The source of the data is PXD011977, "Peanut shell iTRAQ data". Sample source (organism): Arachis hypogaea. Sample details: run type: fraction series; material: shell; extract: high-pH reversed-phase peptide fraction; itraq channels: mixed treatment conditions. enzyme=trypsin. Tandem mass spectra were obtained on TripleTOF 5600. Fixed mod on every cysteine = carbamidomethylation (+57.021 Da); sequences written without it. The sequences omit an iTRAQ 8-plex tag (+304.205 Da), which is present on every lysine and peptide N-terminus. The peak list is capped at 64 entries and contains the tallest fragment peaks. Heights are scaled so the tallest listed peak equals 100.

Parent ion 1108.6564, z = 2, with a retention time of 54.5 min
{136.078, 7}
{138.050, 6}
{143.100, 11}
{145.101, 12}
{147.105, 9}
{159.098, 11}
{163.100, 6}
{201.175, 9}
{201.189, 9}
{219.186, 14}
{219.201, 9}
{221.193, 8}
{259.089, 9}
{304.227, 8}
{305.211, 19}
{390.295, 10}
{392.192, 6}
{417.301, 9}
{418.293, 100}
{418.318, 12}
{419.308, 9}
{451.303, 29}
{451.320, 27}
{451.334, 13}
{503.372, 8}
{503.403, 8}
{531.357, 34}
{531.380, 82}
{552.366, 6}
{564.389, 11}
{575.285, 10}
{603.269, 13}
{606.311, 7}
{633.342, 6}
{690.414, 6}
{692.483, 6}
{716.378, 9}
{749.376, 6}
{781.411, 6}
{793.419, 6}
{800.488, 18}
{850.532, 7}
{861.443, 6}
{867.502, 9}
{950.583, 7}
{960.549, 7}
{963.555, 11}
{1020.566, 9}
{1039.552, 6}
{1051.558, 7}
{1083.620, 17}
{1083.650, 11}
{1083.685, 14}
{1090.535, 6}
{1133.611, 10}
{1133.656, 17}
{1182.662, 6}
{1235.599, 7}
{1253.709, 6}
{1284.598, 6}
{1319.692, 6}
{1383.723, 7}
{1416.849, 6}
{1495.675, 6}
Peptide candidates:
1) IIPGDYGLPFFGAIK - 99%
Modified residues: only the fixed ones
Calculated monoisotopic mass: 2215.2866 Da
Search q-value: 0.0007
Protein match: Allene oxide synthase (Ahy_A07g034371, A0A445CBQ5)
Protein positions: 47-61
Species: Arachis hypogaea
Precursor neutral mass: 2215.298 Da
Residues the ladder does not order: P3-D5, P9-I14
Annotation: y1 (451.320), y7 (1083.650), b1 (418.293), b2 (531.380), b5 (800.488), b6 (963.555), b7 (1020.566), b8 (1133.656), a1 (390.295), PFFGAI internal (633.342), immonium Y (136.078), cleaved tag (305.211)